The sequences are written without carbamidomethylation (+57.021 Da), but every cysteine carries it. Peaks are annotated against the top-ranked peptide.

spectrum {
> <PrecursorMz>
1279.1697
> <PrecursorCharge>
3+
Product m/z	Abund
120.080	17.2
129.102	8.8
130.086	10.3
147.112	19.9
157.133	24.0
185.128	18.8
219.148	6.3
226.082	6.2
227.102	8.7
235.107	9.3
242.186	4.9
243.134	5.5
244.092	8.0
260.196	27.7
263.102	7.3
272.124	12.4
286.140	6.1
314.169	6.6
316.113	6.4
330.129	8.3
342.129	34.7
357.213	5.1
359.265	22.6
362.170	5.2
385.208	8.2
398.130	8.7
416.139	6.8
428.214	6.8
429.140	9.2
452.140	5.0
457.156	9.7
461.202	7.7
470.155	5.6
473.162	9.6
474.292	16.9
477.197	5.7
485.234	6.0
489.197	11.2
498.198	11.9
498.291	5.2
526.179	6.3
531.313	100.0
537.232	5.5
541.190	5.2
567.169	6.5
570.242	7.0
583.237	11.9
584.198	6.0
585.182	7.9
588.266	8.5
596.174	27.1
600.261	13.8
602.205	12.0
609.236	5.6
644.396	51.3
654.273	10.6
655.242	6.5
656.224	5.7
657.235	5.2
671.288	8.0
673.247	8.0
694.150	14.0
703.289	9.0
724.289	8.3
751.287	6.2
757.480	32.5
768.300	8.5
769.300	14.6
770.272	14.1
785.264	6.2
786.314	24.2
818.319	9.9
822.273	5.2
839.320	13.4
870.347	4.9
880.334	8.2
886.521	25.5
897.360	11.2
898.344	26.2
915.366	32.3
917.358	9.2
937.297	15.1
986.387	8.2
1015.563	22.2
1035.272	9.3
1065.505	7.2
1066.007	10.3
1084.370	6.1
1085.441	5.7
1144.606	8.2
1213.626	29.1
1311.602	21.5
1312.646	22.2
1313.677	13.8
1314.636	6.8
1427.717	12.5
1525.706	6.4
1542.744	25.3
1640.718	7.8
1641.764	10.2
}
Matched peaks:
147.112,y1
260.196,y2
359.265,y3
474.292,y4
531.313,y5
644.396,y6
757.480,y7
886.521,y8
1015.563,y9
1144.606,y10
1311.602,y11
1525.706,y13
1640.718,y14
185.128,b2
314.169,b3
428.214,b4
485.234,b5
600.261,b6
915.366,b9
129.102,y1-18
130.086,y1-17
242.186,y2-18
1213.626,y11-98
1427.717,y13-98
1542.744,y14-98
1065.505,y19-98^2+
583.237,b6-17
654.273,b7-17
769.300,b8-17
897.360,b9-18
898.344,b9-17
157.133,a2
226.082,int(EN-18)
227.102,int(EP)
235.107,int(DF-28)
243.134,int(LE)
244.092,int(EN)
263.102,int(DF)
272.124,int(GDV)
286.140,int(LGD)
316.113,int(ADE)
330.129,int(VDD)
342.129,int(DEP)
362.170,int(DFV)
385.208,int(LGDV)
416.139,int(ENGD)
457.156,int(DPED)
477.197,int(DFVD)
489.197,int(PEDF)
588.266,int(PEDFV)
694.150,int(PS(ph)FS(ph)D)
703.289,int(PEDFVD)
120.080,imm(F)
1066.007,y19-98^2+ isotope
Candidate sequences:
* ALENGDADEPS(ph)FS(ph)DPEDFVDDVS(ph)EEELLGDVLK [0.99]
Modified residues: phosphorylation on S11, phosphorylation on S13 and phosphorylation on S23 | Formula: C154H234N35O73P3 | Calculated mass: 3834.4887 Da | Precursor mass error: -0.4 ppm | Intensity explained: 68% | Observed mass: 3834.487 Da

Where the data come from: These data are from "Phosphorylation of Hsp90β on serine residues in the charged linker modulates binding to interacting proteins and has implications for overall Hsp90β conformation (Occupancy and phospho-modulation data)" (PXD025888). Origin (species): Homo sapiens. Instrument for these spectra: Orbitrap Fusion.